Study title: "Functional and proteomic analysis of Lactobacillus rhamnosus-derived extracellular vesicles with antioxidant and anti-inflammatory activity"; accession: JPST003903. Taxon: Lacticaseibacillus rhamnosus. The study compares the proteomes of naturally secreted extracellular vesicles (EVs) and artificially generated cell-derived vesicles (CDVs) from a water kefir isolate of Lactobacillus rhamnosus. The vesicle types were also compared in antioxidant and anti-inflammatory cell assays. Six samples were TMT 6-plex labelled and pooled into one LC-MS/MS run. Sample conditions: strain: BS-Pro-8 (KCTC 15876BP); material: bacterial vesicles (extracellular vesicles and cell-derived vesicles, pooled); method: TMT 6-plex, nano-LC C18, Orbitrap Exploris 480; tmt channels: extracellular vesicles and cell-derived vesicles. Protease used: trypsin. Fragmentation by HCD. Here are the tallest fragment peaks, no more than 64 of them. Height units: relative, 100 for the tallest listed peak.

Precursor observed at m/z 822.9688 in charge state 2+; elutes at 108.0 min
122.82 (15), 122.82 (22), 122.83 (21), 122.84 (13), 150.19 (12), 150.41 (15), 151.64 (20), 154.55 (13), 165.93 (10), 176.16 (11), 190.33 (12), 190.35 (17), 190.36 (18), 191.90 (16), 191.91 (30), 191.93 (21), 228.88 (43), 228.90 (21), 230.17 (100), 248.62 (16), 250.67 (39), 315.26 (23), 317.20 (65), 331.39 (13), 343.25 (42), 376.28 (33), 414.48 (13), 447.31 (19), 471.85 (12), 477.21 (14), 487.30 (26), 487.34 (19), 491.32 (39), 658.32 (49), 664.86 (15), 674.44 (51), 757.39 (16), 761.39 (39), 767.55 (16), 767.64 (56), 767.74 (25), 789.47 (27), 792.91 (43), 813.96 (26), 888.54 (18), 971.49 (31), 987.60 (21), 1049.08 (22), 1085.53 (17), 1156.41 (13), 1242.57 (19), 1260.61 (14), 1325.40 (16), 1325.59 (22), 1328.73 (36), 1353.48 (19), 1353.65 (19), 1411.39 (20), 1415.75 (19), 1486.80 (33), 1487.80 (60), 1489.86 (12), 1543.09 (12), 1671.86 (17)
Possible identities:
1. (tmt)-SPEDVVDNLAK(tmt) 99%
PTMs: a TMT 6/10/11-plex tag on the N-terminus and a TMT 6/10/11-plex tag on K11 | Molecular formula: C66[13C]8H123N15[15N]2O24 | Calculated monoisotopic mass: 1643.9136 Da | Mass error: +5.7 ppm | Bond coverage: 8 of 10 | Neutral mass: 1643.923 Da | Order not fixed by the main ion series: P2-D4
Peaks accounted for: whole tag = 230.17 | b1 = 317.20 | y1 = 376.28 | y2 = 447.31 | b4 = 658.32 | y10²⁺ = 664.86 | y4 = 674.44 | b5 = 757.39 | y5 = 789.47 | p-H2O²⁺ = 813.96 | y6 = 888.54 | b7 = 971.49 | y7 = 987.60 | b8 = 1085.53 | y10 = 1328.73